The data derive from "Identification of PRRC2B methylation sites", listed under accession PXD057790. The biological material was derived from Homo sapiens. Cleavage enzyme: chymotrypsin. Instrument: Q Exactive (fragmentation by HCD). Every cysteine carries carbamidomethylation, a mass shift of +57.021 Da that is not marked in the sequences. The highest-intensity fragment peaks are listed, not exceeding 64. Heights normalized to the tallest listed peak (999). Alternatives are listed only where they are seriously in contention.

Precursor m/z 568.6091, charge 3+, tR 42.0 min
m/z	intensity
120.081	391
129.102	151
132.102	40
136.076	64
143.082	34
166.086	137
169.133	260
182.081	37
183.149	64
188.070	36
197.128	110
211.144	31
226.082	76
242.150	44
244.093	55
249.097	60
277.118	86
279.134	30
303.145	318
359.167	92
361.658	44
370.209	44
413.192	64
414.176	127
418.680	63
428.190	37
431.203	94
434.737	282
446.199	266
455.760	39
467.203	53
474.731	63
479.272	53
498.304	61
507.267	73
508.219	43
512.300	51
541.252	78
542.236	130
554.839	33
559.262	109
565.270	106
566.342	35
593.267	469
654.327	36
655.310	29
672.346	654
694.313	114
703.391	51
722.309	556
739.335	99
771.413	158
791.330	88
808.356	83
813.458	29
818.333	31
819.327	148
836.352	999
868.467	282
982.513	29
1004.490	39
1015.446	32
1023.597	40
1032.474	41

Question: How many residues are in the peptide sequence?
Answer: 14 amino acid residues.

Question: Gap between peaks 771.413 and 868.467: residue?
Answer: The spacing comes out at 97.054. That corresponds to proline (P), residue mass 97.053.

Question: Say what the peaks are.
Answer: {"166.086": "y1", "303.145": "y2", "431.203": "y3", "559.262": "y4", "672.346": "y5", "771.413": "y6", "868.467": "y7", "434.737": "y7++", "982.513": "y8", "359.167": "b3", "446.199": "b4", "593.267": "b5", "722.309": "b6", "361.658": "b6++", "836.352": "b7", "418.680": "b7++", "467.203": "b8++", "1032.474": "b9", "413.192": "y3-H2O", "414.176": "y3-NH3", "541.252": "y4-H2O", "542.236": "y4-NH3", "428.190": "b4-H2O", "819.327": "b7-NH3", "1015.446": "b9-NH3", "565.270": "a5", "694.313": "a6", "808.356": "a7", "169.133": "int PV-CO", "197.128": "int PV", "226.082": "int EN-H2O", "242.150": "int LQ", "244.093": "int EN", "277.118": "int FE", "370.209": "int LQQ", "507.267": "int LQQH", "703.391": "int PVLQQH", "120.081": "immonium F"}

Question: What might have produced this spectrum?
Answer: RSDSFENPVLQQHF
Posterior probability: 99%

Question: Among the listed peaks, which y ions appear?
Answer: y1, y2, y3, y4, y5, y6, y7 and y8.

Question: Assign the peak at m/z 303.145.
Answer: That's y2 at m/z 303.145, in other words the last 2 residues (HF), charge 1+.